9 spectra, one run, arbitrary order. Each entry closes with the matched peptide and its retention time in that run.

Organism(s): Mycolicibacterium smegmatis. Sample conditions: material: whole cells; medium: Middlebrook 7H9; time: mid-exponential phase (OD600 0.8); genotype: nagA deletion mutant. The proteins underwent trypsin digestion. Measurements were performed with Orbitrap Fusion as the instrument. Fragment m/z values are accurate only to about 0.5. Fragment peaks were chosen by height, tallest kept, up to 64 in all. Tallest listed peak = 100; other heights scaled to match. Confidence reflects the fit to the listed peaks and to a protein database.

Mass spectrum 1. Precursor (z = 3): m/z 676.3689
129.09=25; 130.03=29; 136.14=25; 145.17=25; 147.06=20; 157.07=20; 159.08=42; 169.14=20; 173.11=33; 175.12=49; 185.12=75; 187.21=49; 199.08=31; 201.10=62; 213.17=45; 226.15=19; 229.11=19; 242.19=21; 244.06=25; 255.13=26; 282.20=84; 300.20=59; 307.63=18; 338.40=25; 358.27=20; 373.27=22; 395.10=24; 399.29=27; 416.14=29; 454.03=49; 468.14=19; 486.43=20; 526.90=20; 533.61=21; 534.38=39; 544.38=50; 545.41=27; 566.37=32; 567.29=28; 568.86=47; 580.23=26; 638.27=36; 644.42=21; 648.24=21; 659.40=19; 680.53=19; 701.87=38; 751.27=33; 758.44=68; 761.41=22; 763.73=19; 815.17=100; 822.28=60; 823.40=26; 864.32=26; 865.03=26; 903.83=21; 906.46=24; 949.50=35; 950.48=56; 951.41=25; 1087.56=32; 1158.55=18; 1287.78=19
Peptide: VSLVIIDEAHQAIAQTYR (0.99)
What each peak is:
129.09=25 = unknown; 130.03=29 = unknown; 136.14=25 = imm. Y; 145.17=25 = unknown; 147.06=20 = unknown; 157.07=20 = y1-H2O; 159.08=42 = a2; 169.14=20 = b2-H2O; 173.11=33 = unknown; 175.12=49 = y1; 185.12=75 = unknown; 187.21=49 = b2; 199.08=31 = unknown; 201.10=62 = unknown; 213.17=45 = unknown; 226.15=19 = unknown; 229.11=19 = unknown; 242.19=21 = unknown; 244.06=25 = unknown; 255.13=26 = unknown; 282.20=84 = b3-H2O; 300.20=59 = b3; 307.63=18 = unknown; 338.40=25 = unknown; 358.27=20 = unknown; 373.27=22 = unknown; 395.10=24 = unknown; 399.29=27 = b4; 416.14=29 = unknown; 454.03=49 = unknown; 468.14=19 = unknown; 486.43=20 = unknown; 526.90=20 = unknown; 533.61=21 = unknown; 534.38=39 = unknown; 544.38=50 = y9++; 545.41=27 = unknown; 566.37=32 = unknown; 567.29=28 = y4; 568.86=47 = unknown; 580.23=26 = y10++; 638.27=36 = y5; 644.42=21 = y11++; 648.24=21 = unknown; 659.40=19 = unknown; 680.53=19 = unknown; 701.87=38 = y12++; 751.27=33 = y6; 758.44=68 = y13++; 761.41=22 = unknown; 763.73=19 = unknown; 815.17=100 = y14++; 822.28=60 = y7; 823.40=26 = y7 M+1; 864.32=26 = y15++; 865.03=26 = unknown; 903.83=21 = unknown; 906.46=24 = unknown; 949.50=35 = unknown; 950.48=56 = y8; 951.41=25 = y8 M+1; 1087.56=32 = y9; 1158.55=18 = y10; 1287.78=19 = unknown
Elution time: 84.0 minutes

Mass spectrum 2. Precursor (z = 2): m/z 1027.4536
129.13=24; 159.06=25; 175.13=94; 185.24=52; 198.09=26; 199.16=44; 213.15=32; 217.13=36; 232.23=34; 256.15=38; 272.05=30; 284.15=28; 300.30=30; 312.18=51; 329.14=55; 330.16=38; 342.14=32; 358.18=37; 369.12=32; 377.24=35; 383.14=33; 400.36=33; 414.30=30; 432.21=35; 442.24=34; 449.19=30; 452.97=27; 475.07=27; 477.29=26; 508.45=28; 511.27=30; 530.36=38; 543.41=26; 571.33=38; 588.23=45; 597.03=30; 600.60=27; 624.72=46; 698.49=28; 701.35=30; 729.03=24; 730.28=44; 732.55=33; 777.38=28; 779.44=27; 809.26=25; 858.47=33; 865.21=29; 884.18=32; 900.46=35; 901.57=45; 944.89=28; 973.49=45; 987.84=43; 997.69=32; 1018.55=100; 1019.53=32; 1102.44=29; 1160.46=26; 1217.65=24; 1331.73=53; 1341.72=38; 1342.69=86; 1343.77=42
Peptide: GANSFFVNDEDAEQFAHR (0.99)
What each peak is:
129.13=24 = b2; 159.06=25 = unknown; 175.13=94 = y1; 185.24=52 = unknown; 198.09=26 = unknown; 199.16=44 = unknown; 213.15=32 = unknown; 217.13=36 = unknown; 232.23=34 = unknown; 256.15=38 = unknown; 272.05=30 = unknown; 284.15=28 = unknown; 300.30=30 = unknown; 312.18=51 = y2; 329.14=55 = unknown; 330.16=38 = unknown; 342.14=32 = unknown; 358.18=37 = unknown; 369.12=32 = unknown; 377.24=35 = unknown; 383.14=33 = y3; 400.36=33 = unknown; 414.30=30 = unknown; 432.21=35 = unknown; 442.24=34 = unknown; 449.19=30 = unknown; 452.97=27 = unknown; 475.07=27 = unknown; 477.29=26 = b5; 508.45=28 = unknown; 511.27=30 = unknown; 530.36=38 = y4; 543.41=26 = unknown; 571.33=38 = unknown; 588.23=45 = unknown; 597.03=30 = unknown; 600.60=27 = unknown; 624.72=46 = unknown; 698.49=28 = unknown; 701.35=30 = unknown; 729.03=24 = unknown; 730.28=44 = unknown; 732.55=33 = unknown; 777.38=28 = unknown; 779.44=27 = unknown; 809.26=25 = unknown; 858.47=33 = y7; 865.21=29 = unknown; 884.18=32 = unknown; 900.46=35 = unknown; 901.57=45 = unknown; 944.89=28 = unknown; 973.49=45 = y8; 987.84=43 = unknown; 997.69=32 = unknown; 1018.55=100 = p-H2O++; 1019.53=32 = unknown; 1102.44=29 = y9; 1160.46=26 = unknown; 1217.65=24 = y10; 1331.73=53 = y11; 1341.72=38 = unknown; 1342.69=86 = unknown; 1343.77=42 = unknown
Elution time: 61.6 minutes

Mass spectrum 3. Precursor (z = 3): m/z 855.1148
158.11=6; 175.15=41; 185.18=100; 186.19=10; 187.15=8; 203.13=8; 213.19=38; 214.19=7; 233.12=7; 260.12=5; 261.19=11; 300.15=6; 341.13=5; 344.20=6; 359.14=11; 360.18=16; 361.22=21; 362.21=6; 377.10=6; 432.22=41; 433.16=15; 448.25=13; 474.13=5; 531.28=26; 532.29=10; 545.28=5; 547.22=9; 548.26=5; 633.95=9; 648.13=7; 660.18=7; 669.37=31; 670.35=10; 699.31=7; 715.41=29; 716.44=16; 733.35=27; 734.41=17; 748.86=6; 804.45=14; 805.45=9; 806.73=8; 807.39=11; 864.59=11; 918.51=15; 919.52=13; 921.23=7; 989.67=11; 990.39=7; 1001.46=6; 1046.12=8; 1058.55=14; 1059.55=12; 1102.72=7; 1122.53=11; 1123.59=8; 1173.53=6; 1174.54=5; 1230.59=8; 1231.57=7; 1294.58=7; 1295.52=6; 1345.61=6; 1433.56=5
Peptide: M[Oxidation]LVLLHLDGSSDRPATGDPVLAGGR (0.99)
What each peak is:
158.11=6 = y1-NH3; 175.15=41 = y1; 185.18=100 = unknown; 186.19=10 = unknown; 187.15=8 = unknown; 203.13=8 = unknown; 213.19=38 = unknown; 214.19=7 = unknown; 233.12=7 = a2; 260.12=5 = unknown; 261.19=11 = b2; 300.15=6 = unknown; 341.13=5 = unknown; 344.20=6 = unknown; 359.14=11 = unknown; 360.18=16 = y4 or b3; 361.22=21 = unknown; 362.21=6 = unknown; 377.10=6 = unknown; 432.22=41 = unknown; 433.16=15 = unknown; 448.25=13 = unknown; 474.13=5 = unknown; 531.28=26 = unknown; 532.29=10 = unknown; 545.28=5 = unknown; 547.22=9 = unknown; 548.26=5 = unknown; 633.95=9 = y13++; 648.13=7 = unknown; 660.18=7 = unknown; 669.37=31 = y7; 670.35=10 = y7 M+1; 699.31=7 = unknown; 715.41=29 = unknown; 716.44=16 = unknown; 733.35=27 = unknown; 734.41=17 = unknown; 748.86=6 = unknown; 804.45=14 = unknown; 805.45=9 = unknown; 806.73=8 = unknown; 807.39=11 = y17++; 864.59=11 = y18++; 918.51=15 = unknown; 919.52=13 = unknown; 921.23=7 = y19++; 989.67=11 = y20++; 990.39=7 = unknown; 1001.46=6 = unknown; 1046.12=8 = unknown; 1058.55=14 = unknown; 1059.55=12 = unknown; 1102.72=7 = unknown; 1122.53=11 = unknown; 1123.59=8 = unknown; 1173.53=6 = unknown; 1174.54=5 = unknown; 1230.59=8 = unknown; 1231.57=7 = unknown; 1294.58=7 = unknown; 1295.52=6 = unknown; 1345.61=6 = unknown; 1433.56=5 = unknown
Elution time: 66.4 minutes

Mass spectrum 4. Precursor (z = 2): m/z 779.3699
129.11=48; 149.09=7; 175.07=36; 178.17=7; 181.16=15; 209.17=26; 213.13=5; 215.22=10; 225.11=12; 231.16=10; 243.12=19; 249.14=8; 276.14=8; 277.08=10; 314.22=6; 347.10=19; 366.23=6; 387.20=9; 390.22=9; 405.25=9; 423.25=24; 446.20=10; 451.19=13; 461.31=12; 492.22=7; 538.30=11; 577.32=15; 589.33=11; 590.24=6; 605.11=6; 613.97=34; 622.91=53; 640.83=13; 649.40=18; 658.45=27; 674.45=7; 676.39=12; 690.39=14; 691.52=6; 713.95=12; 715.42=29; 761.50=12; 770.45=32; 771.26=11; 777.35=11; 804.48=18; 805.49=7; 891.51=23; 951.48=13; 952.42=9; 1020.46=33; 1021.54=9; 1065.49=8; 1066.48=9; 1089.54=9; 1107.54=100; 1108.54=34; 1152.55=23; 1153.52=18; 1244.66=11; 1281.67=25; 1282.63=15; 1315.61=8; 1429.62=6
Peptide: IEAHSENTVMVGDR (0.99)
What each peak is:
129.11=48 = unknown; 149.09=7 = unknown; 175.07=36 = y1; 178.17=7 = unknown; 181.16=15 = unknown; 209.17=26 = unknown; 213.13=5 = unknown; 215.22=10 = a2; 225.11=12 = b2-H2O; 231.16=10 = unknown; 243.12=19 = b2; 249.14=8 = unknown; 276.14=8 = unknown; 277.08=10 = unknown; 314.22=6 = b3; 347.10=19 = y3; 366.23=6 = unknown; 387.20=9 = unknown; 390.22=9 = unknown; 405.25=9 = unknown; 423.25=24 = a4; 446.20=10 = y4; 451.19=13 = b4; 461.31=12 = unknown; 492.22=7 = unknown; 538.30=11 = b5; 577.32=15 = y5; 589.33=11 = unknown; 590.24=6 = unknown; 605.11=6 = unknown; 613.97=34 = y11-H2O++; 622.91=53 = y11++; 640.83=13 = unknown; 649.40=18 = y12-H2O++ or b6-H2O; 658.45=27 = y12++; 674.45=7 = unknown; 676.39=12 = y6; 690.39=14 = unknown; 691.52=6 = unknown; 713.95=12 = y13-H2O++; 715.42=29 = unknown; 761.50=12 = unknown; 770.45=32 = p-H2O++; 771.26=11 = unknown; 777.35=11 = y7; 804.48=18 = unknown; 805.49=7 = unknown; 891.51=23 = y8; 951.48=13 = unknown; 952.42=9 = unknown; 1020.46=33 = y9; 1021.54=9 = y9 M+1; 1065.49=8 = unknown; 1066.48=9 = unknown; 1089.54=9 = y10-H2O; 1107.54=100 = y10; 1108.54=34 = y10 M+1; 1152.55=23 = unknown; 1153.52=18 = unknown; 1244.66=11 = y11; 1281.67=25 = unknown; 1282.63=15 = unknown; 1315.61=8 = y12; 1429.62=6 = unknown
Elution time: 25.9 minutes

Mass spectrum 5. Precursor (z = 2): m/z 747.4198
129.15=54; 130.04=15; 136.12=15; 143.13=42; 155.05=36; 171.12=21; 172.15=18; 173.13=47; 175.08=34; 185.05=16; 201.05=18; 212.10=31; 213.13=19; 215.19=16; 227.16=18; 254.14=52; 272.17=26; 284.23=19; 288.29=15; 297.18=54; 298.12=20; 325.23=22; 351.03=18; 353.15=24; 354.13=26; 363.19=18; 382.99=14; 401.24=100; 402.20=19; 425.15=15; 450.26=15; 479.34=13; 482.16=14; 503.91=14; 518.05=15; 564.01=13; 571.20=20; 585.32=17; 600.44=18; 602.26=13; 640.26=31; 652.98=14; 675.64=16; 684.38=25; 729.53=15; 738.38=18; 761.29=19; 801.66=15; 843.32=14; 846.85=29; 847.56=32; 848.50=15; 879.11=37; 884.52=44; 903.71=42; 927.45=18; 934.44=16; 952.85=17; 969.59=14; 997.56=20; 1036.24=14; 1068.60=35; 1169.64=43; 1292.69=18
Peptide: GPGLTAITVLAHDTK (0.99)
What each peak is:
129.15=54 = y1-H2O; 130.04=15 = unknown; 136.12=15 = unknown; 143.13=42 = unknown; 155.05=36 = b2; 171.12=21 = unknown; 172.15=18 = unknown; 173.13=47 = unknown; 175.08=34 = unknown; 185.05=16 = unknown; 201.05=18 = unknown; 212.10=31 = b3; 213.13=19 = unknown; 215.19=16 = unknown; 227.16=18 = unknown; 254.14=52 = unknown; 272.17=26 = unknown; 284.23=19 = unknown; 288.29=15 = unknown; 297.18=54 = a4; 298.12=20 = unknown; 325.23=22 = b4; 351.03=18 = unknown; 353.15=24 = unknown; 354.13=26 = unknown; 363.19=18 = y3; 382.99=14 = unknown; 401.24=100 = unknown; 402.20=19 = unknown; 425.15=15 = unknown; 450.26=15 = unknown; 479.34=13 = b6-H2O; 482.16=14 = unknown; 503.91=14 = unknown; 518.05=15 = unknown; 564.01=13 = unknown; 571.20=20 = y5; 585.32=17 = y11++; 600.44=18 = unknown; 602.26=13 = unknown; 640.26=31 = unknown; 652.98=14 = unknown; 675.64=16 = unknown; 684.38=25 = y6; 729.53=15 = unknown; 738.38=18 = p-H2O++; 761.29=19 = unknown; 801.66=15 = unknown; 843.32=14 = unknown; 846.85=29 = unknown; 847.56=32 = unknown; 848.50=15 = unknown; 879.11=37 = unknown; 884.52=44 = y8; 903.71=42 = unknown; 927.45=18 = unknown; 934.44=16 = unknown; 952.85=17 = unknown; 969.59=14 = unknown; 997.56=20 = y9; 1036.24=14 = unknown; 1068.60=35 = y10; 1169.64=43 = y11; 1292.69=18 = unknown
Elution time: 58.9 minutes

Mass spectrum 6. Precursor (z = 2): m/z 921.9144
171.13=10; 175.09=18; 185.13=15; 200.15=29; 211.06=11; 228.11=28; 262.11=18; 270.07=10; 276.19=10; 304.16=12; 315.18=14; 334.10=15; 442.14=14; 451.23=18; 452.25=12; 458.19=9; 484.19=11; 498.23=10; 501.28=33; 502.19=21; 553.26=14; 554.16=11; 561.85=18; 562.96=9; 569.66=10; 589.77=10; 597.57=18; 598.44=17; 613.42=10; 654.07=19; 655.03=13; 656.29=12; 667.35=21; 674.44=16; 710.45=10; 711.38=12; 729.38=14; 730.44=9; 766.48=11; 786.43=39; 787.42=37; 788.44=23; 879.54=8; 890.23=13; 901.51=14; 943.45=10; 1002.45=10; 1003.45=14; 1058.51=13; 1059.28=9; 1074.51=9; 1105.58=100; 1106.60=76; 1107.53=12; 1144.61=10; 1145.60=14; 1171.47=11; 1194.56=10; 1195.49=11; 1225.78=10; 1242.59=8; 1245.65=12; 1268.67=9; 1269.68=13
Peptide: DAM[Oxidation]GPSYPELVTDFER (0.99)
What each peak is:
171.13=10 = unknown; 175.09=18 = y1; 185.13=15 = unknown; 200.15=29 = unknown; 211.06=11 = unknown; 228.11=28 = unknown; 262.11=18 = unknown; 270.07=10 = unknown; 276.19=10 = unknown; 304.16=12 = y2; 315.18=14 = unknown; 334.10=15 = b3; 442.14=14 = unknown; 451.23=18 = y3; 452.25=12 = unknown; 458.19=9 = unknown; 484.19=11 = unknown; 498.23=10 = unknown; 501.28=33 = unknown; 502.19=21 = unknown; 553.26=14 = y9++; 554.16=11 = unknown; 561.85=18 = unknown; 562.96=9 = unknown; 569.66=10 = unknown; 589.77=10 = unknown; 597.57=18 = unknown; 598.44=17 = unknown; 613.42=10 = unknown; 654.07=19 = unknown; 655.03=13 = unknown; 656.29=12 = unknown; 667.35=21 = y5; 674.44=16 = unknown; 710.45=10 = unknown; 711.38=12 = unknown; 729.38=14 = unknown; 730.44=9 = unknown; 766.48=11 = y6; 786.43=39 = unknown; 787.42=37 = unknown; 788.44=23 = unknown; 879.54=8 = y7; 890.23=13 = unknown; 901.51=14 = unknown; 943.45=10 = unknown; 1002.45=10 = unknown; 1003.45=14 = unknown; 1058.51=13 = unknown; 1059.28=9 = unknown; 1074.51=9 = unknown; 1105.58=100 = y9; 1106.60=76 = y9 M+1; 1107.53=12 = unknown; 1144.61=10 = unknown; 1145.60=14 = unknown; 1171.47=11 = unknown; 1194.56=10 = unknown; 1195.49=11 = unknown; 1225.78=10 = unknown; 1242.59=8 = unknown; 1245.65=12 = unknown; 1268.67=9 = y10; 1269.68=13 = unknown
Elution time: 90.5 minutes

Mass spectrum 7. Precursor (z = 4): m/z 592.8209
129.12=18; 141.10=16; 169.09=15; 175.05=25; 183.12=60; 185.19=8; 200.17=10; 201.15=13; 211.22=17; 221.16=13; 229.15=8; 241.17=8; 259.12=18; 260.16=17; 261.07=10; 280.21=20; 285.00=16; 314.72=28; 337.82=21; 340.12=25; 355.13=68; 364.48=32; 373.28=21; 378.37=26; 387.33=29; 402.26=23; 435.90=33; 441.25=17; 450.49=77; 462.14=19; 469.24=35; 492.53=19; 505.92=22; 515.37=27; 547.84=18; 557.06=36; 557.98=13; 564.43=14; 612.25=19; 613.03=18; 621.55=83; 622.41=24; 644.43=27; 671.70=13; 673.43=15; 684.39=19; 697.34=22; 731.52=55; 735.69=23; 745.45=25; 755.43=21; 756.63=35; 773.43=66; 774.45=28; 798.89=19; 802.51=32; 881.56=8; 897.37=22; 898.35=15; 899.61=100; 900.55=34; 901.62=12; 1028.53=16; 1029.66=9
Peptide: EGHRPPVPIEEVEPASEIVKR (0.99)
What each peak is:
129.12=18 = unknown; 141.10=16 = unknown; 169.09=15 = b2-H2O; 175.05=25 = y1; 183.12=60 = unknown; 185.19=8 = unknown; 200.17=10 = unknown; 201.15=13 = unknown; 211.22=17 = unknown; 221.16=13 = unknown; 229.15=8 = unknown; 241.17=8 = unknown; 259.12=18 = unknown; 260.16=17 = unknown; 261.07=10 = unknown; 280.21=20 = unknown; 285.00=16 = unknown; 314.72=28 = unknown; 337.82=21 = b6++; 340.12=25 = unknown; 355.13=68 = unknown; 364.48=32 = unknown; 373.28=21 = unknown; 378.37=26 = unknown; 387.33=29 = b7++; 402.26=23 = y3; 435.90=33 = b8++; 441.25=17 = unknown; 450.49=77 = y8++; 462.14=19 = unknown; 469.24=35 = unknown; 492.53=19 = b9++; 505.92=22 = unknown; 515.37=27 = y4; 547.84=18 = b10-H2O++; 557.06=36 = b10++; 557.98=13 = unknown; 564.43=14 = y10++; 612.25=19 = unknown; 613.03=18 = unknown; 621.55=83 = b11++; 622.41=24 = unknown; 644.43=27 = y5; 671.70=13 = unknown; 673.43=15 = unknown; 684.39=19 = unknown; 697.34=22 = unknown; 731.52=55 = y6; 735.69=23 = b13++; 745.45=25 = a7; 755.43=21 = b7-H2O; 756.63=35 = unknown; 773.43=66 = b7; 774.45=28 = b7 M+1; 798.89=19 = unknown; 802.51=32 = y7; 881.56=8 = y8-H2O; 897.37=22 = unknown; 898.35=15 = unknown; 899.61=100 = y8; 900.55=34 = y8 M+1; 901.62=12 = unknown; 1028.53=16 = y9; 1029.66=9 = y9 M+1
Elution time: 43.7 minutes

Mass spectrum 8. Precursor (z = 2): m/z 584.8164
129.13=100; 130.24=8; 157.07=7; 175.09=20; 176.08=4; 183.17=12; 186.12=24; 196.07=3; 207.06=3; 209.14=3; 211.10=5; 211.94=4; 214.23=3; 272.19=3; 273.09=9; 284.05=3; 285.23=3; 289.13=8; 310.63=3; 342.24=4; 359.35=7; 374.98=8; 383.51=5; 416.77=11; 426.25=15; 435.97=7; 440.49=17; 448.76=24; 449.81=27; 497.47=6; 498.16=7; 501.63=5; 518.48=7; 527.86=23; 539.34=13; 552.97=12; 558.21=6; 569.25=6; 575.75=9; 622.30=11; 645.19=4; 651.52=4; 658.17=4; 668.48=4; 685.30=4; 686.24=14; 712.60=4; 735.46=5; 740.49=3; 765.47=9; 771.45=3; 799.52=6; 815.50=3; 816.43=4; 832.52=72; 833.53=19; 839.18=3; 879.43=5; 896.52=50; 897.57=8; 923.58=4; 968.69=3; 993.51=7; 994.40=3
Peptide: SGKPLM[Oxidation]IHNR (0.99)
What each peak is:
129.13=100 = unknown; 130.24=8 = unknown; 157.07=7 = y1-H2O; 175.09=20 = y1; 176.08=4 = unknown; 183.17=12 = unknown; 186.12=24 = unknown; 196.07=3 = unknown; 207.06=3 = unknown; 209.14=3 = unknown; 211.10=5 = unknown; 211.94=4 = unknown; 214.23=3 = unknown; 272.19=3 = y2-NH3; 273.09=9 = b3; 284.05=3 = unknown; 285.23=3 = unknown; 289.13=8 = y2; 310.63=3 = unknown; 342.24=4 = a4; 359.35=7 = unknown; 374.98=8 = unknown; 383.51=5 = unknown; 416.77=11 = unknown; 426.25=15 = y3; 435.97=7 = unknown; 440.49=17 = unknown; 448.76=24 = y7++; 449.81=27 = unknown; 497.47=6 = unknown; 498.16=7 = unknown; 501.63=5 = unknown; 518.48=7 = unknown; 527.86=23 = unknown; 539.34=13 = y4; 552.97=12 = unknown; 558.21=6 = unknown; 569.25=6 = unknown; 575.75=9 = p-H2O++; 622.30=11 = unknown; 645.19=4 = unknown; 651.52=4 = unknown; 658.17=4 = unknown; 668.48=4 = unknown; 685.30=4 = unknown; 686.24=14 = y5; 712.60=4 = unknown; 735.46=5 = unknown; 740.49=3 = unknown; 765.47=9 = unknown; 771.45=3 = unknown; 799.52=6 = y6; 815.50=3 = unknown; 816.43=4 = unknown; 832.52=72 = unknown; 833.53=19 = unknown; 839.18=3 = unknown; 879.43=5 = y7-NH3; 896.52=50 = y7; 897.57=8 = y7 M+1; 923.58=4 = unknown; 968.69=3 = unknown; 993.51=7 = unknown; 994.40=3 = unknown
Elution time: 19.9 minutes

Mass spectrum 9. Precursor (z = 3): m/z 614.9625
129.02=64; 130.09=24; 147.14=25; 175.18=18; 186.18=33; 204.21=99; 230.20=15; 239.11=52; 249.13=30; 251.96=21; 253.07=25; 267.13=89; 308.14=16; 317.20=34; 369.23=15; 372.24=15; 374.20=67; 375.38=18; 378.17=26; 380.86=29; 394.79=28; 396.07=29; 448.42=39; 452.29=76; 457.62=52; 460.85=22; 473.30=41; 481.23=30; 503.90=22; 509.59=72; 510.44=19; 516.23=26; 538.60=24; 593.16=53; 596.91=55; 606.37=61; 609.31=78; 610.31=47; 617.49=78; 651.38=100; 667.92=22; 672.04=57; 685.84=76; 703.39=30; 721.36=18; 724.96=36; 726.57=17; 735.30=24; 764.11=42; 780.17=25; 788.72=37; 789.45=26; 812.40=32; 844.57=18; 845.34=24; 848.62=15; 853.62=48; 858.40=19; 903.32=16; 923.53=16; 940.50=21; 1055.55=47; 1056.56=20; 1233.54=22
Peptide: HEELAAHDQSDHVGLGK (0.99)
What each peak is:
129.02=64 = unknown; 130.09=24 = unknown; 147.14=25 = y1; 175.18=18 = unknown; 186.18=33 = y2-H2O; 204.21=99 = y2; 230.20=15 = unknown; 239.11=52 = a2; 249.13=30 = b2-H2O; 251.96=21 = unknown; 253.07=25 = unknown; 267.13=89 = b2; 308.14=16 = unknown; 317.20=34 = y3; 369.23=15 = unknown; 372.24=15 = unknown; 374.20=67 = y4; 375.38=18 = y4 M+1; 378.17=26 = b3-H2O; 380.86=29 = unknown; 394.79=28 = b7++; 396.07=29 = b3; 448.42=39 = unknown; 452.29=76 = b8++; 457.62=52 = b12+++; 460.85=22 = unknown; 473.30=41 = y5; 481.23=30 = unknown; 503.90=22 = unknown; 509.59=72 = unknown; 510.44=19 = unknown; 516.23=26 = b9++; 538.60=24 = unknown; 593.16=53 = unknown; 596.91=55 = y11++; 606.37=61 = unknown; 609.31=78 = p-H2O+++; 610.31=47 = unknown; 617.49=78 = b11++; 651.38=100 = b6; 667.92=22 = y13++; 672.04=57 = unknown; 685.84=76 = b12++; 703.39=30 = unknown; 721.36=18 = unknown; 724.96=36 = unknown; 726.57=17 = b13-H2O++; 735.30=24 = b13++; 764.11=42 = b14++; 780.17=25 = unknown; 788.72=37 = y15++; 789.45=26 = unknown; 812.40=32 = y8; 844.57=18 = y16-H2O++; 845.34=24 = unknown; 848.62=15 = unknown; 853.62=48 = y16++; 858.40=19 = unknown; 903.32=16 = b8; 923.53=16 = y9-NH3; 940.50=21 = y9; 1055.55=47 = y10; 1056.56=20 = y10 M+1; 1233.54=22 = b11
Elution time: 22.4 minutes